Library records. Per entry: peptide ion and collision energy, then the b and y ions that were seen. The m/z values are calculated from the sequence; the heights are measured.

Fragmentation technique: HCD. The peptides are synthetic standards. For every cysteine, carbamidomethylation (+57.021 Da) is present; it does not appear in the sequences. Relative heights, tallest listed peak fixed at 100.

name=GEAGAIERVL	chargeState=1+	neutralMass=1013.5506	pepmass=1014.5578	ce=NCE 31
231.170 / 2.0 y2
258.108 / 6.0 b3
315.130 / 5.0 b4
386.167 / 27.0 b5
387.271 / 35.0 y3
499.251 / 14.0 b6
516.314 / 5.0 y4
628.294 / 6.0 b7
629.398 / 3.0 y5
757.457 / 7.0 y7
784.395 / 54.0 b8
828.494 / 100.0 y8
883.463 / 19.0 b9
957.536 / 3.0 y9

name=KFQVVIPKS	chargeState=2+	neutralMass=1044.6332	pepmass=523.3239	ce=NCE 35
106.050 / 45.0 y1
234.145 / 25.0 y2
276.171 / 10.0 b2
301.687 / 3.3 b5(2+)
331.198 / 100.0 y3
404.229 / 10.0 b3
444.282 / 8.3 y4
503.298 / 15.0 b4
543.350 / 3.3 y5
602.366 / 26.7 b5
642.419 / 3.3 y6
715.450 / 40.0 b6
770.477 / 5.0 y7
917.545 / 5.0 y8

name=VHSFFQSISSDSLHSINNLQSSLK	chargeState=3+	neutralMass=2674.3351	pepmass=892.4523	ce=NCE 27
147.113 / 5.5 y1
237.135 / 100.0 b2
260.197 / 4.1 y2
324.167 / 20.5 b3
347.229 / 4.1 y3
434.261 / 6.8 y4
471.235 / 5.5 b4
562.320 / 4.1 y5
618.303 / 9.6 b5
620.836 / 13.7 y11(2+)
675.404 / 2.7 y6
720.894 / 8.2 y13(2+)
746.362 / 8.2 b6
786.876 / 9.6 b14(2+)
789.446 / 4.1 y7
821.923 / 4.1 y15(2+)
830.392 / 2.7 b15(2+)
833.394 / 2.7 b7
865.439 / 12.3 y16(2+)
903.489 / 11.0 y8
921.981 / 2.7 y17(2+)
946.478 / 2.7 b8
965.497 / 9.6 y18(2+)
1000.977 / 2.7 b18(2+)
1016.573 / 5.5 y9
1029.527 / 8.2 y19(2+)
1057.519 / 1.4 b19(2+)
1103.061 / 16.4 y20(2+)
1176.595 / 15.1 y21(2+)
1220.111 / 45.2 y22(2+)
1235.569 / 4.1 b11
1240.664 / 9.6 y11
1322.601 / 1.4 b12
1435.685 / 2.7 b13
1440.781 / 2.7 y13
1642.839 / 1.4 y15
1729.871 / 2.7 y16

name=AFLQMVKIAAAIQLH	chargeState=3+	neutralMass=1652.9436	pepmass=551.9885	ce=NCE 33
156.077 / 100.0 y1
219.113 / 42.0 b2
269.161 / 23.0 y2
332.197 / 9.0 b3
397.219 / 13.0 y3
460.255 / 4.0 b4
466.275 / 9.0 b8(2+)
482.801 / 12.0 y9(2+)
510.303 / 17.0 y4
532.335 / 4.0 y10(2+)
581.341 / 18.0 y5
591.296 / 9.0 b5
597.855 / 14.0 y11(2+)
652.378 / 23.0 y6
661.884 / 18.0 y12(2+)
690.364 / 14.0 b6
718.426 / 28.0 y13(2+)
723.415 / 29.0 y7
818.459 / 5.0 b7
836.499 / 15.0 y8
931.543 / 6.0 b8
964.594 / 9.0 y9